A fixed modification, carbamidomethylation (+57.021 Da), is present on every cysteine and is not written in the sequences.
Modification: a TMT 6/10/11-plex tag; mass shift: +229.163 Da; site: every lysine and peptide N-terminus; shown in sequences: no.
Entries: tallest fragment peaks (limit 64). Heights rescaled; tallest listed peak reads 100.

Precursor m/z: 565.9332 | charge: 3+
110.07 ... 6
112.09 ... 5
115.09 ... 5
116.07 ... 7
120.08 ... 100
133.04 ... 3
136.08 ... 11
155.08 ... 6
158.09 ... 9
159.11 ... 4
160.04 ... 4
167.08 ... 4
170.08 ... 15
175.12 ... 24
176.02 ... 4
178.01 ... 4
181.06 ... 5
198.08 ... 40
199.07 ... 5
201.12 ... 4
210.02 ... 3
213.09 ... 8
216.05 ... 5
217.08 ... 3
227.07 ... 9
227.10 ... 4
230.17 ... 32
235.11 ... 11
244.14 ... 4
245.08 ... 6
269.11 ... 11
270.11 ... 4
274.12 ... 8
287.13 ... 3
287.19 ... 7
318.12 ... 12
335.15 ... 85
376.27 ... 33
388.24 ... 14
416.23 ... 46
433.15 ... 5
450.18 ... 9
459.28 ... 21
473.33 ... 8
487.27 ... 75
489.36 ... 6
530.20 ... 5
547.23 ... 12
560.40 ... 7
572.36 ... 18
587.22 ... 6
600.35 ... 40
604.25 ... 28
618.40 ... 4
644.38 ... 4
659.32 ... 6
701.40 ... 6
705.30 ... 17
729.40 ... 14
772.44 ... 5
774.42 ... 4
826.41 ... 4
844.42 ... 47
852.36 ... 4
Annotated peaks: {"112.09": "imm. R-17", "120.08": "imm. F", "133.04": "imm. C(cam)", "155.08": "internal-GP", "158.09": "y1-17", "175.12": "y1", "213.09": "internal-PD", "217.08": "y3-17(2+)", "227.07": "internal-ED-18", "230.17": "intact tag", "245.08": "internal-ED", "270.11": "internal-GPD", "274.12": "y4(2+)", "287.19": "b1", "318.12": "y2-17", "335.15": "y2", "388.24": "a2", "416.23": "b2", "433.15": "y3-17", "450.18": "y3", "459.28": "a3", "487.27": "b3", "530.20": "y4-17", "547.23": "y4", "572.36": "a4", "587.22": "y5-17", "600.35": "b4", "604.25": "y5", "701.40": "a5", "705.30": "y6", "729.40": "b5", "826.41": "b6-18", "844.42": "b6", "852.36": "y7"}
Candidate peptides:
  GEALEDFTGPDCR	99%
Modifications: only the fixed ones
Elemental formula: C68[13C]4H111N18[15N]O26S
Calculated monoisotopic mass: 1694.7773 Da
Mass error: +0.3 ppm
Explained intensity: 75%
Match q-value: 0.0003
Protein match: Transport and Golgi organization protein 1 homolog (MIA3, Q5JRA6)
Position in protein: 50-62
Organism: Homo sapiens
Observed mass: 1694.778 Da

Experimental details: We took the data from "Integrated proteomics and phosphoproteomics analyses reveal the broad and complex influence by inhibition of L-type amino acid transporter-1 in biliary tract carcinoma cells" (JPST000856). Sample: Homo sapiens. Experimental condition: strain: HuCCT1; material: biliary tract cancer cells; extract: whole proteome. Protease: trypsin. What were the spectra measured on? Q Exactive.